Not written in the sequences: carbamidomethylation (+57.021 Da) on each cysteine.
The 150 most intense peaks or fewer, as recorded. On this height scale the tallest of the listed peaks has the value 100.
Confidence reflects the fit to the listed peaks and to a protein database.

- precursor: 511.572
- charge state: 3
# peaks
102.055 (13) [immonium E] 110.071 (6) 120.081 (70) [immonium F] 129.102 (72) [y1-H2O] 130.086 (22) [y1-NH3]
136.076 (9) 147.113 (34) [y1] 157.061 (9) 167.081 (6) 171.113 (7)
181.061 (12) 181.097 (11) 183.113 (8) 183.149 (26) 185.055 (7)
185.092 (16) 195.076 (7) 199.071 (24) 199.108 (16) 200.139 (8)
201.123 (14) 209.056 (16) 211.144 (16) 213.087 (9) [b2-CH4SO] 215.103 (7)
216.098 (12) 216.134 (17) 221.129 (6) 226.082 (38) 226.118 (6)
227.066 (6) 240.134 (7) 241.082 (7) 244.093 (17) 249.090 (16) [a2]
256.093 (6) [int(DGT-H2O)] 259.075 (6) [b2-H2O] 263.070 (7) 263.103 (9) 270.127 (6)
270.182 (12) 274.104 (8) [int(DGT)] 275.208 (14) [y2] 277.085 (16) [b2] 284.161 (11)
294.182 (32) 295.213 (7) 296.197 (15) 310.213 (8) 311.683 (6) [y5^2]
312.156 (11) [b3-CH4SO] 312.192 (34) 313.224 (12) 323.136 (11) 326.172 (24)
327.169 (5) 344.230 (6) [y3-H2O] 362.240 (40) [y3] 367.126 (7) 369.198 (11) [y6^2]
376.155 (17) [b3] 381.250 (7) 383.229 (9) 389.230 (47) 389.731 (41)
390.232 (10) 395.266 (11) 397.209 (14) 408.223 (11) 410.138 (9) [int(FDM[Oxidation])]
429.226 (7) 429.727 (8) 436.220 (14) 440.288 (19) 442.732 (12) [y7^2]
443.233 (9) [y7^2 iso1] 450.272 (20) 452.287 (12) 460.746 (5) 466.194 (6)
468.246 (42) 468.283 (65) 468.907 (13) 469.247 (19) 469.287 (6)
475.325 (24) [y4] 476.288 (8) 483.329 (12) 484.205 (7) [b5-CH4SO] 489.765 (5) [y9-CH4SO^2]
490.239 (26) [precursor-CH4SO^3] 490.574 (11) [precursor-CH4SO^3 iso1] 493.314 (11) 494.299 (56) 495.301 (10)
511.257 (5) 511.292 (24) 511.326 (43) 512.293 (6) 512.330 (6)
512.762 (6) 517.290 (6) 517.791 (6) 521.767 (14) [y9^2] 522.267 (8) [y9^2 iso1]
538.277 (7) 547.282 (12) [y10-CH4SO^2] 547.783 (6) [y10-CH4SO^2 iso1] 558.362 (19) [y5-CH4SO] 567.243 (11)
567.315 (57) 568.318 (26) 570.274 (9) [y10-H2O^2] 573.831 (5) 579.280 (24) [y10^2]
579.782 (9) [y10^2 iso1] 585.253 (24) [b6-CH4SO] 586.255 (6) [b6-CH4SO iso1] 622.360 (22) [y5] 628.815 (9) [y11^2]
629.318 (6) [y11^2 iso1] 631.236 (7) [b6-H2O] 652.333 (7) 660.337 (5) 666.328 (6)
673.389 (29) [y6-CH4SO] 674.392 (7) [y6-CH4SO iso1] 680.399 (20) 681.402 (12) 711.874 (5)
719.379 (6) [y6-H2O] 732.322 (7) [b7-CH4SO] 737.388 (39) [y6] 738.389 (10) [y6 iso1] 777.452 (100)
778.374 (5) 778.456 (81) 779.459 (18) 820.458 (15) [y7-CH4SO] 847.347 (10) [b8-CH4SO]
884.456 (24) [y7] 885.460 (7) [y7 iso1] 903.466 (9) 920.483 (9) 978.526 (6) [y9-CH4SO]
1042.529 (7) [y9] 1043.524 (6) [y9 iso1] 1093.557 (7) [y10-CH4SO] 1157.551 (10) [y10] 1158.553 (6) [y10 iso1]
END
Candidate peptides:
- M[Oxidation]EVDGTFDM[Oxidation]ISKK 0.99
Matched intensity: 36%
Cleavages seen: 10 of 12

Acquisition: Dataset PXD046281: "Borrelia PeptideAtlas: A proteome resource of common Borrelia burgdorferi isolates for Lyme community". The origin of the sample is Borreliella burgdorferi. Experimental condition: run type: fraction series; strain: B31-5A4; extract: total proteome, high pH reversed-phase fractionation; fraction: fraction 13.